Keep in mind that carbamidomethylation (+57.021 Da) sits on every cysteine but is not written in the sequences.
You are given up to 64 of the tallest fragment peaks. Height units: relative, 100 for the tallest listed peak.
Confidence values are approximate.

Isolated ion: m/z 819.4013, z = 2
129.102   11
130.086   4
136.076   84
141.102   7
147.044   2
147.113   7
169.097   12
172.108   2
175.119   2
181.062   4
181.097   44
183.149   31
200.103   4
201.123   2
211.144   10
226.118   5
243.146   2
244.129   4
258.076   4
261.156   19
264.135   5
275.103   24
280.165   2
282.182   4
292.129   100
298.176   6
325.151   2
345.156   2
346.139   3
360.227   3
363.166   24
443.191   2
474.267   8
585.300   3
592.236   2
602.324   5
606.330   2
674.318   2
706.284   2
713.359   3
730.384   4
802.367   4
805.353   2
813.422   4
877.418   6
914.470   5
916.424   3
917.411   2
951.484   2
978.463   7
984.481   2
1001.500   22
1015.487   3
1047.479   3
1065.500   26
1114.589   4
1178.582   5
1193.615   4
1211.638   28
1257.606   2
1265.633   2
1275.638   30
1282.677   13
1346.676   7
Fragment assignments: 147.113 y1, 261.156 y2, 360.227 y3, 474.267 y4, 602.324 y5, 730.384 y6, 877.418 y7, 978.463 y8, 1065.500 y9, 1178.582 y10, 1275.638 y11, 1346.676 y12, 292.129 b2, 363.166 b3, 129.102 y1-18, 130.086 y1-17, 243.146 y2-18, 244.129 y2-17, 585.300 y5-17, 713.359 y6-17, 813.422 y7-64, 914.470 y8-64, 1001.500 y9-64, 1114.589 y10-64, 1211.638 y11-64, 1282.677 y12-64, 275.103 b2-17, 345.156 b3-18, 346.139 b3-17, 443.191 b4-17, 264.135 a2, 141.102 int(AP-28), 169.097 int(AP), 172.108 int(QA-28), 183.149 int(PI-28), 200.103 int(QA), 201.123 int(IS), 211.144 int(PI), 280.165 int(PIS-18), 282.182 int(API), 298.176 int(PIS), 674.318 int(PISTM[+15.9949]Q), 136.076 imm. Y
Proposed peptide: YQAPISTM[+15.9949]QQNVNK (99%)
Backbone bonds with an ion: 12 of 13; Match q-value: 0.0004; Stretches of unproven order: Y1-Q2

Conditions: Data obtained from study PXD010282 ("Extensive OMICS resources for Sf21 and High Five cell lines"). The study covers Spodoptera frugiperda and Trichoplusia ni. Experimental condition: strain: Sf21; material: cells; extract: tryptic peptides, high pH reversed-phase prefractionated; method: MaxQuant Andromeda peak list, HCD FTMS. Proteins were cut into peptides with trypsin. Fragment peaks have been charge-reduced to 1+ wherever their charge could be determined.